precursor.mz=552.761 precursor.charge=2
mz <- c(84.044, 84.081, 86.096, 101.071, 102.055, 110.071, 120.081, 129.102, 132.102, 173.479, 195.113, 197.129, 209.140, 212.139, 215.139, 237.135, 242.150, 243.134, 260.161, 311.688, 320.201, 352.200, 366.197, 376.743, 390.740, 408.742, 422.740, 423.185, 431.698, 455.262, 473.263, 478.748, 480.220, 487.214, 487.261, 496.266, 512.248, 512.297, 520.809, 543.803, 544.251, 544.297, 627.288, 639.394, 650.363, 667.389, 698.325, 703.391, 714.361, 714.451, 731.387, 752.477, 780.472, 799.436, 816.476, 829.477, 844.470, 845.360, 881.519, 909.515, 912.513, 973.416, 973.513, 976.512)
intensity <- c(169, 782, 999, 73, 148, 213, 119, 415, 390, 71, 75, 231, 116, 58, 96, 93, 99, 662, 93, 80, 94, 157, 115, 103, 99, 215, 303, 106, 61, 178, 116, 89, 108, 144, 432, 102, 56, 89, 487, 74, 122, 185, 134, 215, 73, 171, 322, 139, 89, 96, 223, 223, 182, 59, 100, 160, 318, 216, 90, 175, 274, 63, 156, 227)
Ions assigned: 132.102 (y(1)); 260.161 (y(2)); 237.135 (b(2)); 480.220 (b(4)); 627.288 (b(5)); 698.325 (b(6)); 845.360 (b(7)); 423.185 (b(7)^2); 973.416 (b(8)); 487.214 (b(8)^2); 242.150 (y(2)-H2O); 243.134 (y(2)-NH3); 209.140 (a(2)); 544.251 (p-NH3^2); 84.044 (immonium Q-NH3); 86.096 (immonium L/I); 101.071 (immonium Q); 110.071 (immonium H); 120.081 (immonium F)
Call: HVQDFAM(+15.99)QL
How sure: 0.99
Mods: oxidation on M7 | Explained intensity: 35% | Backbone bonds with an ion: 6 of 8 | Protein's organism: Homo sapiens | Precursor neutral mass: 1103.507 Da | Residues whose order the peaks leave open: H1-V2, Q3-D4
Likely also present: KM(+15.99)DRALLEL (2+, m/z 552.81): 714.451 (y(6)); 731.387 (b(6)); 829.477 (y(7)); 844.470 (b(7)); 973.513 (b(8)); 976.512 (y(8))

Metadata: Sampled organism(s): Homo sapiens. Experimental condition: run type: fraction series; strain: SK-N-MC expressing HLA-A*02:01; material: cells; health: Ewing sarcoma; treatment: interferon gamma; dose: 100 IU/mL; time: 24 h; extract: HLA class I peptides (bb7.2 immunoprecipitation); fraction: 3. Enzyme: none (no digestion step). Note that the data were acquired on Orbitrap Fusion with HCD fragmentation.